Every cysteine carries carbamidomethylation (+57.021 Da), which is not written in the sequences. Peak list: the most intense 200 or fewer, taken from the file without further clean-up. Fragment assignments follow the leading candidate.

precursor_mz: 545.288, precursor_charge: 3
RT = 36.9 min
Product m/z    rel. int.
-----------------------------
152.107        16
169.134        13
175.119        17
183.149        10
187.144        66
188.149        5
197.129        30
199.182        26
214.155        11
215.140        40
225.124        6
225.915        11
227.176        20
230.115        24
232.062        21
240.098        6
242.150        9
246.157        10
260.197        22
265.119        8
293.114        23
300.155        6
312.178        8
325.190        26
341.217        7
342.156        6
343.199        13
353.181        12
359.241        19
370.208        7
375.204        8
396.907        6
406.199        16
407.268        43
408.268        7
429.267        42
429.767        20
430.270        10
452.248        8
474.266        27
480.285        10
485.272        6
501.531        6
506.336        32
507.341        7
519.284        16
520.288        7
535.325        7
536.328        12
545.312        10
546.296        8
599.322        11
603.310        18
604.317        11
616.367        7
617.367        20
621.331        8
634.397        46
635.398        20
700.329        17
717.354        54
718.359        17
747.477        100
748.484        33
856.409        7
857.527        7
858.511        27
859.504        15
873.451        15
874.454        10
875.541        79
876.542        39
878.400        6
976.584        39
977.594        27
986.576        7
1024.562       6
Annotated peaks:
m/z 175.12: y1 +R
m/z 246.16: y2 +A
m/z 359.24: y3 +L
m/z 474.27: y4 +D
m/z 603.31: y5 +E
m/z 717.35: y6 +N
m/z 873.45: y8 +GV
m/z 227.18: b2 +IL
m/z 519.28: b4 +YE
m/z 700.33: y6-NH3
m/z 856.41: y8-NH3
m/z 199.18: a2
m/z 300.16: IEG internal
m/z 406.20: LYE internal
m/z 520.29: b4 isotope
m/z 604.32: y5 isotope
m/z 718.36: y6 isotope
m/z 874.45: y8 isotope
Proposed sequence: ILYEIEGVNEDLAR
Certainty: 99%
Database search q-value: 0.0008
Precursor neutral mass: 1632.842 Da
Order not fixed by the main ion series: Y3-E4, I5-E6, G7-V8
Apparently also in the isolation window: LTQIQVFLK/2 at m/z 545.34, with b2 215.14, y2 260.20, b3 343.20, y3 407.27, y4 506.34, y5 634.40, y6 747.48, y7 875.54, y8 976.58

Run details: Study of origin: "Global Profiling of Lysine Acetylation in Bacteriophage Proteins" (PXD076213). The study profiles lysine acetylation across the proteome of the Acinetobacter baumannii phage vB_AbaM_DLP3. It compares purified phage particles with phage-infected host cells sampled 15 minutes after infection, and tests several protein solubilisation methods (urea, RapiGest, deoxycholate) to improve coverage. Proteolytic enzyme: trypsin. Fragmentation was carried out by HCD, with Q Exactive HF as the instrument.